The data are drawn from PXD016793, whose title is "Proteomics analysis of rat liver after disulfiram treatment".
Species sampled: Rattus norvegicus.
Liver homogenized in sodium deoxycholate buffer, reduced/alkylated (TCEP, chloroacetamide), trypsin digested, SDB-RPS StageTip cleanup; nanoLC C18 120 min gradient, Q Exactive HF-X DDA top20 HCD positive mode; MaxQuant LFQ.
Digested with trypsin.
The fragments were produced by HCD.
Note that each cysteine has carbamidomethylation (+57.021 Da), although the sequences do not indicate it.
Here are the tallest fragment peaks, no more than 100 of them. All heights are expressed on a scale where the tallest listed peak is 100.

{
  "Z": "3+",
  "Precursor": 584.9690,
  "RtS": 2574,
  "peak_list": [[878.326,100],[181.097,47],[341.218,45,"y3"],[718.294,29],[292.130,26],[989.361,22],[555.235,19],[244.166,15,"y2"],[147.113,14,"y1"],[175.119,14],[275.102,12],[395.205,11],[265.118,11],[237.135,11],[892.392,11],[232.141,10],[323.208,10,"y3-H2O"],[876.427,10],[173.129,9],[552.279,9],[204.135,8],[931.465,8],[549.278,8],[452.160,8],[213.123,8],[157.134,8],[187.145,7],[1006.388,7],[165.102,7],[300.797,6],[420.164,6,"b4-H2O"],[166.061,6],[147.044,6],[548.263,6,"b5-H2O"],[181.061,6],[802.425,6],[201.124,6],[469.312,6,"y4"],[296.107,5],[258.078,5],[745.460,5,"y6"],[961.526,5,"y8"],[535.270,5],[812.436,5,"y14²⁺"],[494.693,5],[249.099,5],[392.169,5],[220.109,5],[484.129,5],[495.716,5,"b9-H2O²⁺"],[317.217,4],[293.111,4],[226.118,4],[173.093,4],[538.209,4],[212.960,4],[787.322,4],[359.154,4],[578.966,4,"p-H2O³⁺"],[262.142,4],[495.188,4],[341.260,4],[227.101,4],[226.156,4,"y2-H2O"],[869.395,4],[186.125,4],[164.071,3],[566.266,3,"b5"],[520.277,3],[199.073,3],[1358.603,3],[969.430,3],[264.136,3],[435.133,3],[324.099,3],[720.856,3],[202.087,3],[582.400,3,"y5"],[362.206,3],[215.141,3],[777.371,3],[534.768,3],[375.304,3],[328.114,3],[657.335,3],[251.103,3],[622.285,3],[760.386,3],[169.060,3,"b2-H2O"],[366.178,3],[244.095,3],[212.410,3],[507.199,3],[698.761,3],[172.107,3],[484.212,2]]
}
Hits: {"EGNHKPETDYLKPPK": "99%"}
Elemental formula: C78H121N21O25
Monoisotopic mass: 1751.8842 Da
Intensity explained: 18%
Bonds covered: 9 of 14
From protein: Arginase-1 (Arg1, P07824)
Residues: 309-323
Protein's organism: Rattus norvegicus
Residues the ladder does not order: G2-K5, P6-E7, T8-D9
Another precursor seems to contribute: YQCYCYGR, 2+, precursor 585.23. Ions: y1 175.119, y2 232.141, b2 292.130, y3 395.205, b3 452.160, y4 555.235, y5 718.294, y6 878.326, y7 1006.388